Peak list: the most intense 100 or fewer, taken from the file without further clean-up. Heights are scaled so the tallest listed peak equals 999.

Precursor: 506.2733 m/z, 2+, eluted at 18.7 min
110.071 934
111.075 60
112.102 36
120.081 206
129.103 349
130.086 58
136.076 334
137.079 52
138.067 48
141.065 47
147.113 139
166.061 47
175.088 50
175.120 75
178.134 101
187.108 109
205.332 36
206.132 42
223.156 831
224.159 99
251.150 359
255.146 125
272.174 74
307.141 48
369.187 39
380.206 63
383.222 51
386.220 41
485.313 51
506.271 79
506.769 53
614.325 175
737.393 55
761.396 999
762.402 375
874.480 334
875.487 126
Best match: HIFVENPR - 99%
PTMs: none; Monoisotopic mass: 1010.5298 Da; Precursor mass error: +2.3 ppm; Intensity explained: 75%; Cleavages seen: 6 of 7; Order taken from the database: V4-E5
Identified fragments:
110.071 Imm-H
111.075 Imm-H 13C
120.081 Imm-F
175.120 y1
223.156 a2
224.159 a2 13C
251.150 b2
255.146 y2-NH3
272.174 y2
369.187 y3-NH3
380.206 b3-H2O
386.220 y3
506.271 p++
506.769 p++ 13C
614.325 y5
761.396 y6
762.402 y6 13C
874.480 y7
875.487 y7 13C

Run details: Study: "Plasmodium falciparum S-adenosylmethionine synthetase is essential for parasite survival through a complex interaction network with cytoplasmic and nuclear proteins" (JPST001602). Experimental condition: organism: Plasmodium falciparum; strain: NF54; extract: streptavidin pull-down of biotinylated proteins; method: nanoLC-MS/MS Orbitrap Exploris 480 DDA positive mode. Digestion of the proteins employed trypsin. Ion dissociation was performed by HCD.